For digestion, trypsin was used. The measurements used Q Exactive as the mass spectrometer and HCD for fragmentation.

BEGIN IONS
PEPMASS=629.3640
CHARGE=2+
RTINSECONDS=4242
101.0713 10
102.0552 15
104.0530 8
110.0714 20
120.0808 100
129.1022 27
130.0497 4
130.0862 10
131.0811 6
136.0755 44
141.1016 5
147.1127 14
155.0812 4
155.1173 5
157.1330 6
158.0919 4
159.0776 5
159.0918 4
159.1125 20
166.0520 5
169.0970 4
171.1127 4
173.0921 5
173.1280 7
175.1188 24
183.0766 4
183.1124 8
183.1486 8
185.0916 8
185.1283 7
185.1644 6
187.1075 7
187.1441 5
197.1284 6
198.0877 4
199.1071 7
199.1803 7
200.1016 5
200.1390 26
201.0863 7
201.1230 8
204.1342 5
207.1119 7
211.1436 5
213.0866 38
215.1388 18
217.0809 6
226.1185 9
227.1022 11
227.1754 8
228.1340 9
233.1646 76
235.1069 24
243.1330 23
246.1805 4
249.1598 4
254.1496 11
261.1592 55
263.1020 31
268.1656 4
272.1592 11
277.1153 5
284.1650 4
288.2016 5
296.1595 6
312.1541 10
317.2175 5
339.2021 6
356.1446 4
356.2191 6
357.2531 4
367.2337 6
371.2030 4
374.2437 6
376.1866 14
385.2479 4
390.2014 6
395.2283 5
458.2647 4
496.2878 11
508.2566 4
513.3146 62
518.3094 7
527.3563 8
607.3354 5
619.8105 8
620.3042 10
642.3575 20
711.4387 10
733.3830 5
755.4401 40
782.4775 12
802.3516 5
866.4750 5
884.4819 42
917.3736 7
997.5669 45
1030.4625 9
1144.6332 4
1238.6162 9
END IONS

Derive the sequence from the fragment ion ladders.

For the precursor at m/z 629.3640 in charge state 2+, the neutral mass is 1256.713 Da.

Here is the y series, read from the C-terminus and starting from water plus a proton (19.018):
y1 175.1188: +156.1010 = R
y2 288.2016: +113.0828 = L/I
y4 513.3146: +225.1130 = a gap that may be P + Q (this step gives no order)
y5 642.3575: +129.0429 = E
y6 755.4401: +113.0826 = L/I
y7 884.4819: +129.0418 = E
y8 997.5669: +113.0850 = L/I
y9 1144.6332: +147.0663 = F
From the end of the y ladder to the whole peptide (MH+): 113.09 = L/I

b ladder, starting at 1.007 for a proton, read from the N-terminus:
b2 261.1592: +260.1519 = a gap that may be F + L/I (this step gives no order)
b3 374.2437: +113.0845 = L/I

Together the steps give LFLELE[gap 225.1130]LR, with each open stretch written as its mass. Each L may be isoleucine.

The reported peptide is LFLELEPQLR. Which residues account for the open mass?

PQ weighs 225.111, for the gap of 225.1130.
Total: 1256.713 Da calculated, 1256.713 Da from the precursor.

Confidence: 99%
Assignments:
- Imm-F, 120.08
- a2, 233.16
- y4, 513.31
- b2, 261.16
- y8, 997.57
- y7, 884.48
- y6, 755.44
- y1, 175.12
- y5, 642.36
- Imm-E, 102.06
- y4-NH3, 496.29
- Imm-Q, 101.07
- int FLE, 390.20
- b3, 374.24
- int PQL, 339.20
- int LEL, 356.22
- y7-H2O, 866.48
- y2, 288.20
- y1-NH3, 158.09
- y9, 1144.63